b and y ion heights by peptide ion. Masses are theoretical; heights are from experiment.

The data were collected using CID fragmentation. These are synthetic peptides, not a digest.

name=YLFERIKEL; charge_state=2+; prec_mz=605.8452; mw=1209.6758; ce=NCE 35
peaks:
mz=261.145 int=24 "y2"
mz=277.155 int=249 "b2"
mz=329.716 int=26 "y5²⁺"
mz=355.187 int=3 "b5²⁺"
mz=389.239 int=128 "y3"
mz=394.237 int=20 "y6²⁺"
mz=424.223 int=14 "b3"
mz=467.771 int=517 "y7²⁺"
mz=502.324 int=39 "y4"
mz=524.313 int=178 "y8²⁺"
mz=540.298 int=999 "b8²⁺"
mz=553.266 int=54 "b4"
mz=658.425 int=126 "y5"
mz=709.367 int=60 "b5"
mz=787.467 int=189 "y6"
mz=822.451 int=168 "b6"
mz=934.536 int=683 "y7"
mz=950.546 int=550 "b7"
mz=1047.620 int=47 "y8"
mz=1079.588 int=20 "b8"
$$$$

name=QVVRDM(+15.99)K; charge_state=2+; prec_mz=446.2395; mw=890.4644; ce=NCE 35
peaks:
mz=147.113 int=132 "y1"
mz=228.134 int=39 "b2"
mz=242.156 int=46 "b4²⁺"
mz=283.142 int=10 "y4²⁺"
mz=294.148 int=77 "y2"
mz=327.203 int=20 "b3"
mz=373.187 int=100 "b6²⁺"
mz=382.210 int=37 "y6²⁺"
mz=409.175 int=999 "y3"
mz=483.304 int=12 "b4"
mz=565.276 int=18 "y4"
mz=598.331 int=36 "b5"
mz=664.345 int=30 "y5"
mz=745.366 int=75 "b6"
mz=763.413 int=61 "y6"
$$$$

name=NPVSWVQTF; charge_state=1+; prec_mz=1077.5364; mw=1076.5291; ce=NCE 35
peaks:
mz=311.171 int=45 "b3"
mz=395.193 int=35 "y3"
mz=398.203 int=50 "b4"
mz=494.261 int=22 "y4"
mz=584.283 int=239 "b5"
mz=680.340 int=110 "y5"
mz=683.351 int=999 "b6"
mz=767.372 int=168 "y6"
mz=811.410 int=442 "b7"
mz=866.441 int=39 "y7"
mz=912.457 int=643 "b8"
mz=963.493 int=201 "y8"
$$$$

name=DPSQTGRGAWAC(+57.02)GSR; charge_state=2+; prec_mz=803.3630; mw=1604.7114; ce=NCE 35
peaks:
mz=262.151 int=25 "y2"
mz=300.119 int=13 "b3"
mz=319.172 int=36 "y3"
mz=404.182 int=11 "y7²⁺"
mz=428.178 int=17 "b4"
mz=435.707 int=4 "b9²⁺"
mz=479.203 int=85 "y4"
mz=510.743 int=25 "y9²⁺"
mz=528.747 int=17 "b10²⁺"
mz=529.225 int=35 "b5"
mz=539.254 int=39 "y10²⁺"
mz=550.240 int=119 "y5"
mz=586.247 int=43 "b6"
mz=589.778 int=82 "y11²⁺"
mz=644.280 int=64 "b12²⁺"
mz=653.807 int=134 "y12²⁺"
mz=697.323 int=999 "y13²⁺"
mz=716.307 int=211 "b14²⁺"
mz=742.348 int=150 "b7"
mz=807.357 int=24 "y7"
mz=864.378 int=405 "y8"
mz=870.406 int=67 "b9"
mz=1020.479 int=4 "y9"
mz=1056.486 int=104 "b10"
mz=1077.501 int=33 "y10"
mz=1127.523 int=78 "b11"
mz=1287.553 int=33 "b12"
mz=1344.575 int=11 "b13"
mz=1431.607 int=77 "b14"
$$$$